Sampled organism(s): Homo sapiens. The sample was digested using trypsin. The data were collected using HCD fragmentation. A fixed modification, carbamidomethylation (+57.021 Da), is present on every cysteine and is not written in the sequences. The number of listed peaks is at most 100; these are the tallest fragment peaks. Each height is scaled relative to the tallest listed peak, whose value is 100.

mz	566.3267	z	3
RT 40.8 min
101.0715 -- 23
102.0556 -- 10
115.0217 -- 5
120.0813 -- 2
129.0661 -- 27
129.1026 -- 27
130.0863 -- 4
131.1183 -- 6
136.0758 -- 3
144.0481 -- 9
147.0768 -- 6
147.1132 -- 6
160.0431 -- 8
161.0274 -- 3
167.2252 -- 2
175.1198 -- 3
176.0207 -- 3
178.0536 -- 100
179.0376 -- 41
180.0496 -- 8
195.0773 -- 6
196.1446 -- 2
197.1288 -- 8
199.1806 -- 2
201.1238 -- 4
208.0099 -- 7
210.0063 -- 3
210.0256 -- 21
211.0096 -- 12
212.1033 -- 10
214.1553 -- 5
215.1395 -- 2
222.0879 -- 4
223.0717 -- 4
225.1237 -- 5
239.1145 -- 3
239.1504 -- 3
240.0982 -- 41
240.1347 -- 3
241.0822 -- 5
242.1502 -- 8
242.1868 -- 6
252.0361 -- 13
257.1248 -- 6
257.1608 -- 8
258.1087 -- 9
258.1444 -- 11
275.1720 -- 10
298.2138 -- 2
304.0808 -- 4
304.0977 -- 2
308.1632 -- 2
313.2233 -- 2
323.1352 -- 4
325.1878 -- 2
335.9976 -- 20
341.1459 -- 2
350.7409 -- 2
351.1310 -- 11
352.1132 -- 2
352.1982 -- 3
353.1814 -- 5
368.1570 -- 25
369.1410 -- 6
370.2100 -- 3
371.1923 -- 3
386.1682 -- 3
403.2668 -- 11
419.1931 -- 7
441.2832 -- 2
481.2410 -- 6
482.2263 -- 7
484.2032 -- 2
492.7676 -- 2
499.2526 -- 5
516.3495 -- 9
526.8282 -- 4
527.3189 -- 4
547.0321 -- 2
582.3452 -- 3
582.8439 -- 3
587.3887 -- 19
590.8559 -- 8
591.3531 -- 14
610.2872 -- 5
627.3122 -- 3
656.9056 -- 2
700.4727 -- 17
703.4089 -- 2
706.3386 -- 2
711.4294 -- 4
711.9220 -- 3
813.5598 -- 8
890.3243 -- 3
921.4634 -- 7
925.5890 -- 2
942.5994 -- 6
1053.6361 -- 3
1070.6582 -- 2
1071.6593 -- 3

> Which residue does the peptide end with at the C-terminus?
K, that is, lysine.

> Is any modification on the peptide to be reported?
No, there is none to report.

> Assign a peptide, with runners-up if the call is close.
EQQLQQELLALKQK
Assignment confidence: 99%

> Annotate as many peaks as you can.
101.0715 immonium Q, 102.0556 a1, 129.1026 y1-H2O, 130.0863 y1-NH3, 147.1132 y1, 240.0982 b2-H2O, 241.0822 b2-NH3, 257.1608 y2-H2O, 258.1087 b2, 258.1444 y2-NH3, 275.1720 y2, 298.2138 internal LLA, 313.2233 internal ALK, 350.7409 y6++, 353.1814 internal QEL-H2O, 368.1570 b3-H2O, 369.1410 b3-NH3, 370.2100 internal QQL, 371.1923 internal QEL, 386.1682 b3, 403.2668 y3, 441.2832 internal ALKQ, 481.2410 b4-H2O, 482.2263 b4-NH3, 499.2526 b4, 516.3495 y4, 526.8282 y9-H2O++, 527.3189 y9-NH3++, 587.3887 y5, 590.8559 y10-H2O++, 591.3531 y10-NH3++, 610.2872 b5-NH3, 627.3122 b5, 700.4727 y6, 711.4294 y12-H2O++, 711.9220 y12-NH3++, 813.5598 y7, 942.5994 y8, 1053.6361 y9-NH3, 1070.6582 y9, 1071.6593 y9 13C

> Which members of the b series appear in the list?
b2, b3, b4 and b5.

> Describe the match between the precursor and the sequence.
Error +3.7 ppm vs. calculated m/z 566.3246.

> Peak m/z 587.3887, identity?
What appears at m/z 587.3887 is y5, namely the last 5 residues (ALKQK), charge 1+.